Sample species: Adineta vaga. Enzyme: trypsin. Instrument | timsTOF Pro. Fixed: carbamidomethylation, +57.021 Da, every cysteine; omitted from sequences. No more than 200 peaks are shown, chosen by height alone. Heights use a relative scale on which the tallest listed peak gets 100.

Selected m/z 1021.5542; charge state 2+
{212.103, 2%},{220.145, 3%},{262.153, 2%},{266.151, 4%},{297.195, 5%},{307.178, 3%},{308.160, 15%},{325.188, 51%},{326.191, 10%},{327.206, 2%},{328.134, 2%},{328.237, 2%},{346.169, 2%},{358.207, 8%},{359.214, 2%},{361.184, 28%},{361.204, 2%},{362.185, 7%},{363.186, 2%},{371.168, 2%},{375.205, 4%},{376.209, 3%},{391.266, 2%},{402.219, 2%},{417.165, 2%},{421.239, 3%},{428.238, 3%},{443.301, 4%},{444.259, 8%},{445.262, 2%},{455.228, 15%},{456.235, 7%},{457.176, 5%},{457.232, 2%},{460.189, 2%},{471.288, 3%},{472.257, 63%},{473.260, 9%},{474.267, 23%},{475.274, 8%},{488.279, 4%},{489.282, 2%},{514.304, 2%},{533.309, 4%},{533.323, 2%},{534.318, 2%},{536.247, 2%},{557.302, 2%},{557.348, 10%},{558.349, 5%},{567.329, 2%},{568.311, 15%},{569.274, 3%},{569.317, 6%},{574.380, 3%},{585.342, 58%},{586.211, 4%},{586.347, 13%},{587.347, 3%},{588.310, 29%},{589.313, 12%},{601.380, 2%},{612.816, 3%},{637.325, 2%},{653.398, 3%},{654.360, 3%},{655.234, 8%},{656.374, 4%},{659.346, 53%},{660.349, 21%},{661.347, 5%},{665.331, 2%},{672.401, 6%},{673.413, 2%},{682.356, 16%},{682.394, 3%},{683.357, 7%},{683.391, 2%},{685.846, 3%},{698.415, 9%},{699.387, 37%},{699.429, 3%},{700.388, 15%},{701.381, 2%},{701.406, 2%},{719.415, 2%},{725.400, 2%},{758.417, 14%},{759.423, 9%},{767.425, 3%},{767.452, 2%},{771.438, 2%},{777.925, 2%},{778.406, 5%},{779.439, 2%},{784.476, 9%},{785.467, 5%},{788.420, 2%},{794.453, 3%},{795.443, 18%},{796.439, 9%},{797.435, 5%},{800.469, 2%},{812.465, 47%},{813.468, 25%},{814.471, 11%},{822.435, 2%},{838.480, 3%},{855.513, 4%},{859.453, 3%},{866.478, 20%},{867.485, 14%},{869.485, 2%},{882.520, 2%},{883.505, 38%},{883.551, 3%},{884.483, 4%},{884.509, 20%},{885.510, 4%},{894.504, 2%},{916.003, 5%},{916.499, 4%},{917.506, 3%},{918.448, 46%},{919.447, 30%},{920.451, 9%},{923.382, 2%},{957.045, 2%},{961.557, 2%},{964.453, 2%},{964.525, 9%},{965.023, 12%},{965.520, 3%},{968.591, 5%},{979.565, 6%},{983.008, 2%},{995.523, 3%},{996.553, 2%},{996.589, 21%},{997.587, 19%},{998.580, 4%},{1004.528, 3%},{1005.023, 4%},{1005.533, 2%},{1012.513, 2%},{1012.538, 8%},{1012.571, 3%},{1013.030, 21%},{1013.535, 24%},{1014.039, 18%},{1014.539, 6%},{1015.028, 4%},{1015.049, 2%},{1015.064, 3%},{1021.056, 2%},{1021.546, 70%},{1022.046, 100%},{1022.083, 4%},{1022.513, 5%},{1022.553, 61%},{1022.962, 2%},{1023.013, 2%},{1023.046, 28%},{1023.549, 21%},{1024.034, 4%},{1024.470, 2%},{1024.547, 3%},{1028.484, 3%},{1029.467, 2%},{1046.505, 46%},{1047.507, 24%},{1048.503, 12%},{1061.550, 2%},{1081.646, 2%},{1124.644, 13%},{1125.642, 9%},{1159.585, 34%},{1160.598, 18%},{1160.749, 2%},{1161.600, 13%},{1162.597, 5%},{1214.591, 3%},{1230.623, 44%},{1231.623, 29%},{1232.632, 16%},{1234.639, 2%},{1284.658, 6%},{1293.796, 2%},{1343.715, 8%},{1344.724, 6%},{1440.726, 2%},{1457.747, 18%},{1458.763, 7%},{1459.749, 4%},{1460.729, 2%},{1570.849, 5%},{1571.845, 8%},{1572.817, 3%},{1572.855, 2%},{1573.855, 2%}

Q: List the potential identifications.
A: NPIFINLALQCVANIGER, secure

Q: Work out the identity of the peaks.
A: {"361.184": "y3", "474.267": "y4", "588.310": "y5", "659.346": "y6", "758.417": "y7", "918.448": "y8", "1046.505": "y9", "1159.585": "y10", "1230.623": "y11", "1343.715": "y12", "1457.747": "y13", "1570.849": "y14", "859.453": "y15 2+", "916.003": "y16 2+", "964.525": "y17 2+", "212.103": "b2", "325.188": "b3", "472.257": "b4", "585.342": "b5", "699.387": "b6", "812.465": "b7", "883.505": "b8", "996.589": "b9", "1124.644": "b10", "1284.658": "b11", "457.232": "y4-NH3", "1028.484": "y9-H2O", "1029.467": "y9-NH3", "1440.726": "y13-NH3", "307.178": "b3-H2O", "308.160": "b3-NH3", "455.228": "b4-NH3", "567.329": "b5-H2O", "568.311": "b5-NH3", "682.356": "b6-NH3", "794.453": "b7-H2O", "795.443": "b7-NH3", "866.478": "b8-NH3", "979.565": "b9-NH3", "297.195": "a3", "444.259": "a4", "557.348": "a5", "784.476": "a7", "855.513": "a8", "968.591": "a9", "1012.538": "p-H2O 2+", "1013.030": "p-NH3 2+", "1021.546": "p 2+", "375.205": "internal-FIN", "326.191": "b3 isotope", "362.185": "y3 isotope", "363.186": "y3 2nd isotope", "445.262": "a4 isotope", "456.235": "b4-NH3 isotope", "473.260": "b4 isotope", "475.274": "y4 isotope", "558.349": "a5 isotope", "569.317": "b5-NH3 isotope", "586.347": "b5 isotope", "587.347": "b5 2nd isotope", "589.313": "y5 isotope", "660.349": "y6 isotope", "661.347": "y6 2nd isotope", "683.357": "b6-NH3 isotope", "700.388": "b6 isotope", "759.423": "y7 isotope", "813.468": "b7 isotope", "814.471": "b7 2nd isotope", "867.485": "b8-NH3 isotope", "884.509": "b8 isotope", "885.510": "b8 2nd isotope", "916.499": "y16 2+ isotope", "919.447": "y8 isotope", "920.451": "y8 2nd isotope", "965.023": "y17 2+ isotope", "965.520": "y17 2+ 2nd isotope", "997.587": "b9 isotope", "1013.535": "p-NH3 2+ isotope", "1014.039": "p-NH3 2+ 2nd isotope", "1014.539": "p-NH3 2+ 3rd isotope", "1022.046": "p 2+ isotope", "1022.553": "p 2+ 2nd isotope", "1023.046": "p 2+ 3rd isotope", "1047.507": "y9 isotope", "1048.503": "y9 2nd isotope", "1125.642": "b10 isotope", "1160.598": "y10 isotope", "1161.600": "y10 2nd isotope", "1162.597": "y10 3rd isotope", "1231.623": "y11 isotope", "1232.632": "y11 2nd isotope", "1344.724": "y12 isotope", "1458.763": "y13 isotope", "1571.845": "y14 isotope", "1572.855": "y14 2nd isotope", "1573.855": "y14 3rd isotope"}

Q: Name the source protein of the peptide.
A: AP-2 complex subunit alpha (OKA104_LOCUS22132, A0A819F6N9, Adineta steineri), residues 123 to 140 (shared; other genes: 5).